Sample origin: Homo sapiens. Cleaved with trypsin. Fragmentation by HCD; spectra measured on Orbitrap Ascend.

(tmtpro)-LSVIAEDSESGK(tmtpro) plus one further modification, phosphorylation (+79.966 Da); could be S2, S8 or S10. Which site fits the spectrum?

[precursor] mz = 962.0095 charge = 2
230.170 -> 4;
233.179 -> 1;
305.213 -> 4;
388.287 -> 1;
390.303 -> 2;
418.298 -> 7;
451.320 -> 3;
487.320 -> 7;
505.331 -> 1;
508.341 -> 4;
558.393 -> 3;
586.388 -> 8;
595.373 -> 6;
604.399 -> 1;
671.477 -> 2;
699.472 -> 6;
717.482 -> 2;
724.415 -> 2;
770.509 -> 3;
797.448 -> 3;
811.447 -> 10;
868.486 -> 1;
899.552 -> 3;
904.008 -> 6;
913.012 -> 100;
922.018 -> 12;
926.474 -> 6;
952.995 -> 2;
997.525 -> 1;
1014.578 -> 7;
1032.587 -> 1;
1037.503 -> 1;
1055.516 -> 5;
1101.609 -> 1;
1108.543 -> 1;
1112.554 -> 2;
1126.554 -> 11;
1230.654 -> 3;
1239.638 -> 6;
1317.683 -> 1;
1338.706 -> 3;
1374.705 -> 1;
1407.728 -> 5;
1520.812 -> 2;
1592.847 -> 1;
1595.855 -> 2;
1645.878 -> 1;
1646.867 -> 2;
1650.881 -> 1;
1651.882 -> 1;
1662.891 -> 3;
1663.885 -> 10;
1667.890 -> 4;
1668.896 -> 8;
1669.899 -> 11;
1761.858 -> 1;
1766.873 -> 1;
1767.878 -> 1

Localized to S2: (tmtpro)-LS(ph)VIAEDSESGK(tmtpro). y5 at 811.447, y8 at 1126.554 and y9 at 1239.638 will fit S2 but will not fit S8. What is seen for y5 at 811.447, y8 at 1126.554 and y9 at 1239.638 fits S2 and does not fit S10.

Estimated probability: 90%
Fragment ions: intact tag = 305.213, a1 = 390.303, b1 = 418.298, y1 = 451.320, b2-H3PO4 = 487.320, y2 = 508.341, b3-H3PO4 = 586.388, y3 = 595.373, b4-H3PO4 = 699.472, y4 = 724.415, b5-H3PO4 = 770.509, b4 = 797.448, y5 = 811.447, b5 = 868.486, b6-H3PO4 = 899.552, parent-H3PO4^2+ = 913.012, y6 = 926.474, parent-H2O^2+ = 952.995, b6 = 997.525, b7-H3PO4 = 1014.578, y7-H2O = 1037.503, y7 = 1055.516, b8-H3PO4 = 1101.609, y8-H2O = 1108.543, b7 = 1112.554, y8 = 1126.554, b9-H3PO4 = 1230.654, y9 = 1239.638, b10-H3PO4 = 1317.683, y10 = 1338.706, b11-H3PO4 = 1374.705, y11-H3PO4 = 1407.728